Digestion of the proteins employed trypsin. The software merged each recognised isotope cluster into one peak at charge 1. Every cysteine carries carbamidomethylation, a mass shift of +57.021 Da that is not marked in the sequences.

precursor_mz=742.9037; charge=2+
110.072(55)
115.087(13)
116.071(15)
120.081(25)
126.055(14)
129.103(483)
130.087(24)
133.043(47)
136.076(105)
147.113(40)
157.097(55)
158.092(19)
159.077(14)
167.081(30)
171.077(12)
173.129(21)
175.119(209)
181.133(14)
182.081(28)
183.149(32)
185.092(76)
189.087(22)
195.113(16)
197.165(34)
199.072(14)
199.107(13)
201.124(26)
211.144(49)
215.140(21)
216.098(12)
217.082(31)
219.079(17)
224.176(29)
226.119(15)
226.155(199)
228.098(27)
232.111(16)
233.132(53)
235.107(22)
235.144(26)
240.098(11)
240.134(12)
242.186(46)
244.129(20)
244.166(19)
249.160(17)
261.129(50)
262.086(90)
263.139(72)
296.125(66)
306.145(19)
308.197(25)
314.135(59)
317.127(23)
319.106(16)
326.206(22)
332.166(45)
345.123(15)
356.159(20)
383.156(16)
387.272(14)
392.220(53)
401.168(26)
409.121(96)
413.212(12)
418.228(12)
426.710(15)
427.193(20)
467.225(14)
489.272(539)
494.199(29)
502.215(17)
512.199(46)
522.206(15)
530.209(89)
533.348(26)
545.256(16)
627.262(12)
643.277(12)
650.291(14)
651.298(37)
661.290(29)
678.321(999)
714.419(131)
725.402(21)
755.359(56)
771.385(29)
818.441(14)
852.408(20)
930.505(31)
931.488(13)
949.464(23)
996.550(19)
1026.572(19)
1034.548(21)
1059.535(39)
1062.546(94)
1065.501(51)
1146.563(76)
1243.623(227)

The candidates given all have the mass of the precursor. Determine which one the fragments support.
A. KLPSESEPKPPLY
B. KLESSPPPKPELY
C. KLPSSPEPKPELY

A
Compare the matched b and y ions: 11 for A, 3 for B and 5 for C.

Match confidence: near certain, 99%
Peaks accounted for: immonium Y 136.076, y1 182.081, b2-H2O 224.176, b2 242.186, internal PSE-H2O 296.125, internal PPL 308.197, internal PSE 314.135, y3 392.220, internal PSES 401.168, y4 489.272, internal PSESE 530.209, internal PKPPL 533.348, internal PSESEP 627.262, y6 714.419, b7 771.385, y8 930.505, b9 996.550, y9 1059.535, y10 1146.563, y11 1243.623